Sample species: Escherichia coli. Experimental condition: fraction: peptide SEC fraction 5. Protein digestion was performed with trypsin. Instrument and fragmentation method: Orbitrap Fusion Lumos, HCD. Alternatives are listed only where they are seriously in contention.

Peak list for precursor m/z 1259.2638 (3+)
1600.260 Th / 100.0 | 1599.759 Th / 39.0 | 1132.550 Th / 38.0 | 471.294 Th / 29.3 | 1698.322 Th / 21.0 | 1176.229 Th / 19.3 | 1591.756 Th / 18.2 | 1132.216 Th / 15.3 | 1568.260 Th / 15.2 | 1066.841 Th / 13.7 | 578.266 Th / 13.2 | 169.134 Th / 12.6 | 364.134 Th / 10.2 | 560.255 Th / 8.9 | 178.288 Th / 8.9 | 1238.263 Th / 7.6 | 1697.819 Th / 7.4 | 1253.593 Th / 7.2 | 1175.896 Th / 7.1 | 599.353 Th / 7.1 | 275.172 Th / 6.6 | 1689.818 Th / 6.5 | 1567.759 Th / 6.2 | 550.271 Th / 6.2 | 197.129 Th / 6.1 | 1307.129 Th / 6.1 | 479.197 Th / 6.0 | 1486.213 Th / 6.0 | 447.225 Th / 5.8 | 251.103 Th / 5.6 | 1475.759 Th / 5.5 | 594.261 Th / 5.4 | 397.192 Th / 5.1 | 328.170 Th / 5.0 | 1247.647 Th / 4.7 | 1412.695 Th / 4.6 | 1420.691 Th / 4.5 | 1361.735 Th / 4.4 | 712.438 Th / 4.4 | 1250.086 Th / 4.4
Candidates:
1) YSMPVPMM(ox)NIINGGEHADNNVDIQEFMIQPVGAK (prob. 50%)
2) YSMPVPM(ox)MNIINGGEHADNNVDIQEFMIQPVGAK (prob. 35%)
Positional isomers that this scan does not fully resolve.
Protein's organism: Escherichia coli
Marked peaks (first sequence):
mz,ion
251.103,b2
275.172,y3
328.170,internal MPV
364.134,b3-H2O
471.294,y5
479.197,b4
550.271,a5
560.255,b5-H2O
578.266,b5
599.353,y6
712.438,y7
1132.216,y31+++
1132.550,y31+++ M+1
1175.896,y32+++
1176.229,y32+++ M+1
1247.647,y11
1253.593,p-NH3+++
1475.759,y13
1567.759,y29-CH4SO++
1568.260,y29-CH4SO++ M+1
1599.759,y29++
1600.260,y29++ M+1
1697.819,y31++
1698.322,y31++ M+1